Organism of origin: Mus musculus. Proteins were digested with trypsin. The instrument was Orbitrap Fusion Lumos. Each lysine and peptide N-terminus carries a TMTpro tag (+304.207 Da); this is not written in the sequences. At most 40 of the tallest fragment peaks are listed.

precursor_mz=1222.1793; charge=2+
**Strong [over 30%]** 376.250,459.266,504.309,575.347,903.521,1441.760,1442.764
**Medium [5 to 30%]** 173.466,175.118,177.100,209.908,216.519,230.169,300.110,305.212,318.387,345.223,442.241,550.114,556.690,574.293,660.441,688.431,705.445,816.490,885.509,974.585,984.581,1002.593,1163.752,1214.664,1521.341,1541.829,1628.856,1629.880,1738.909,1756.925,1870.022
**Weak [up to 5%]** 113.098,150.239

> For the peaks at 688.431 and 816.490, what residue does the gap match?
Measured gap 128.059 versus residue mass 128.059: a match to glutamine (Q).

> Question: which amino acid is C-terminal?
Arginine (R)

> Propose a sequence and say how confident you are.
  AQALQSVPETQVSILDNGLR [99%]

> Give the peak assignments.
y1 = 175.118, y3 = 345.223, y4 = 459.266, y5 = 574.293, y13 = 1441.760, b1 = 376.250, b2 = 504.309, b3 = 575.347, b4 = 688.431, b5 = 816.490, b6 = 903.521, b7 = 1002.593, y4-17 = 442.241, b6-18 = 885.509, b7-18 = 984.581, tag ion = 305.212

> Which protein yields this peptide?
Cytochrome b-c1 complex subunit 1, mitochondrial (Uqcrc1, Q9CZ13), residues 39 to 58.

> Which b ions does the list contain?
b1, b2, b3, b4, b5, b6 and b7.

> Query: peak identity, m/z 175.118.
That peak, m/z 175.118, is y1: the last residue (R), charge 1+.

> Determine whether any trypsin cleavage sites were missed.
No site was missed.